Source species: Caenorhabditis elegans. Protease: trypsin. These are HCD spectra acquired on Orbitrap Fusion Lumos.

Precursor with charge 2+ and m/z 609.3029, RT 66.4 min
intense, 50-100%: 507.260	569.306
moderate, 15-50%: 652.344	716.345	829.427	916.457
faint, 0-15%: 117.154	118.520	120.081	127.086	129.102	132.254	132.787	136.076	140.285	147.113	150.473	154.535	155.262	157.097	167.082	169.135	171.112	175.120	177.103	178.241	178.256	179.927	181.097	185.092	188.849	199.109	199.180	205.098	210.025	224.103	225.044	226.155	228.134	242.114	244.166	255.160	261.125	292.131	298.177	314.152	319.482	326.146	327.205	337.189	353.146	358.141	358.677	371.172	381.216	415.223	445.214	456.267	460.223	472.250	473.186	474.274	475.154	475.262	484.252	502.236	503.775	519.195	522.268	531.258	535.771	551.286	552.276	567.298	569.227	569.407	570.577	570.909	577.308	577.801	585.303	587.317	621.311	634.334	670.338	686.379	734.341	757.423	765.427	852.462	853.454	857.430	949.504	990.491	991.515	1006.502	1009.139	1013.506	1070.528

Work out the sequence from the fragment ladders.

In neutral form, the 2+ precursor at m/z 609.3029 has a mass of 1216.591 Da.

y ladder, starting at 19.018 for water plus a proton, read from the C-terminus:
y1 147.113: +128.095 = K
y2 244.166: +97.053 = P
y 472.250: +228.084 = a gap (could be M + P, or N + N, in either order)
y 569.306: +97.056 = P
y 716.345: +147.039 = M(+15.99)
y 829.427: +113.082 = L/I
y 916.457: +87.030 = S
y 1013.506: +97.049 = P
y 1070.528: +57.022 = G
Subtract the last y ion from the whole peptide (MH+): 147.07 = F

Reading, N- to C-terminus: FGPSLM(+15.99)P[228.084 Da]PK (unresolved stretches are given as masses). Each L may be isoleucine.

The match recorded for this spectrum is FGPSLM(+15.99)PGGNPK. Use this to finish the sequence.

GGN accounts for the 228.084 gap (calc. 228.086).
Whole peptide: calculated 1216.591 Da, measured 1216.591.

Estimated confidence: 0.99
Interpreted peaks: 120.08 [Imm-F], 129.10 [y1-H2O], 147.11 [y1], 157.10 [internal PS-CO], 167.08 [internal PS-H2O], 177.10 [a2], 185.09 [internal PS], 205.10 [b2], 224.10 [internal GPS-H2O], 226.16 [y2-H2O], 242.11 [internal GPS], 244.17 [y2], 261.13 [internal LM(+15.99)], 298.18 [internal PSL], 326.15 [internal PGGN], 358.68 [y7(2+)], 371.17 [b4-H2O], 445.21 [internal PSLM(+15.99)], 472.25 [y5], 475.26 [y10-CH4SO(2+)], 484.25 [b5-H2O], 507.26 [y10(2+)], 535.77 [y11(2+)], 552.28 [y6-NH3], 569.31 [y6], 577.31 [precursor-CH4SO(2+)], 585.30 [b6-CH4SO], 652.34 [y7-CH4SO], 716.35 [y7], 765.43 [y8-CH4SO], 829.43 [y8], 852.46 [y9-CH4SO], 916.46 [y9], 1013.51 [y10], 1070.53 [y11]